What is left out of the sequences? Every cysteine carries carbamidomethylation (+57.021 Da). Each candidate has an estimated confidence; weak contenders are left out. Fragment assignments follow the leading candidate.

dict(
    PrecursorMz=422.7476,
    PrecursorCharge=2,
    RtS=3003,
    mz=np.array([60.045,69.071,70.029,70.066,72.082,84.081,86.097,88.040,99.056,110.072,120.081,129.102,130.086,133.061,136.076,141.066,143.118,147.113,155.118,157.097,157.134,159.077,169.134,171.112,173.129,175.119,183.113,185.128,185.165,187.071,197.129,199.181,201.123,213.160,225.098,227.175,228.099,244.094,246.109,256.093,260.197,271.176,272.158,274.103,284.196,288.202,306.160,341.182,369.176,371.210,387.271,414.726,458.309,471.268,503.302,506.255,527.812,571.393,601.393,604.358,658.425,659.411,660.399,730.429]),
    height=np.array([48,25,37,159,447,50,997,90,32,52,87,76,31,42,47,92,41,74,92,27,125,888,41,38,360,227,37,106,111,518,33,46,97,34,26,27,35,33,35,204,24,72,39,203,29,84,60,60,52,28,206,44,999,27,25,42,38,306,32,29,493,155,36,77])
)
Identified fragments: 60.045 -> Imm-S; 72.082 -> Imm-V; 86.097 -> Imm-L/I; 88.040 -> a1; 143.118 -> int(AV-CO); 157.134 -> int(LA-CO); 159.077 -> a2; 171.112 -> int(AV); 173.129 -> int(SL-CO); 175.119 -> y1; 183.113 -> int(SL-H2O); 185.128 -> int(LA); 185.165 -> int(VL-CO); 187.071 -> b2; 201.123 -> int(SL); 213.160 -> int(VL); 246.109 -> a3; 256.093 -> b3-H2O; 271.176 -> y2-NH3; 272.158 -> int(ASL); 274.103 -> b3; 284.196 -> int(LAV); 288.202 -> y2; 369.176 -> b4-H2O; 387.271 -> y3; 458.309 -> y4; 571.393 -> y5; 658.425 -> y6
Peptide matches:
1. DASLAVLR	about even
2. DASIAVLR	about even
Leucine and isoleucine cannot be told apart here.
Observed mass: 843.481 Da

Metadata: Sample species: Methylocystis hydrogenophila. Sample details: strain: SC2; material: cells. Proteins were digested with trypsin. Note that the instrument was Q Exactive.